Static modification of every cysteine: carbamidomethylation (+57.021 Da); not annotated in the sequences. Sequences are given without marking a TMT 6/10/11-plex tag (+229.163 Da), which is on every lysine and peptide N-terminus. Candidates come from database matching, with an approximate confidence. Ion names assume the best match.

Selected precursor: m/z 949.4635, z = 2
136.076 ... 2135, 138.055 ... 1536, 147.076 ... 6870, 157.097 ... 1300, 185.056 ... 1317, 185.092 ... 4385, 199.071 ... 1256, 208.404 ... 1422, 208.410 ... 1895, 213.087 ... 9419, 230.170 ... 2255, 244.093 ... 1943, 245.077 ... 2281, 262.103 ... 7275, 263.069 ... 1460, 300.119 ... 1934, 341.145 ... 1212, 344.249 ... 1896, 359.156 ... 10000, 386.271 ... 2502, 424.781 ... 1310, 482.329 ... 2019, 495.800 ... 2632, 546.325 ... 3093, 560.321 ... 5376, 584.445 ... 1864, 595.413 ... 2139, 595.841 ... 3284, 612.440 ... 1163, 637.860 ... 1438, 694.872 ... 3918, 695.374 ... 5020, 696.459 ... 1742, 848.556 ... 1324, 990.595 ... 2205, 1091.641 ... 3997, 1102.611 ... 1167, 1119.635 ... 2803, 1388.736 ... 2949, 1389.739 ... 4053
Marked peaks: 147.076 is y1, 262.103 is y2, 359.156 is y3, 386.271 is b1, 612.440 is b3, 990.595 is b6, 1119.635 is b7, 560.321 is b7++, 595.841 is b8++, 244.093 is y2-H2O, 245.077 is y2-NH3, 341.145 is y3-H2O, 482.329 is b2-NH3, 595.413 is b3-NH3, 696.459 is b4-NH3, 1102.611 is b7-NH3, 1388.736 is b10-CH4SO, 584.445 is a3, 1091.641 is a7, 157.097 is internal-SP-CO, 185.092 is internal-SP, 213.087 is internal-PD, 263.069 is internal-M[Oxidation]D, 300.119 is internal-DSP, 136.076 is Imm-Y, 230.170 is whole tag, 1389.739 is b10-CH4SO isotope
First choice: RIITYNEAM[Oxidation]DSPDQ
Probability: 99%
Molecular formula: C77[13C]4H129N20[15N]O29S | Theoretical neutral mass: 1896.9090 Da | Mass error: +1.8 ppm | Share of listed intensity explained: 76% | Bonds covered: 8 of 13 | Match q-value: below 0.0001 | Species: Homo sapiens | Measured neutral mass: 1896.912 Da

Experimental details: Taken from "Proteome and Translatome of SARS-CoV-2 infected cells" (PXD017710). Sample species: Homo sapiens. Sample details: run type: fraction series; material: cells; fraction: 2. The peptides result from digestion with trypsin. Acquisition details: instrument Q Exactive HF, fragmentation HCD.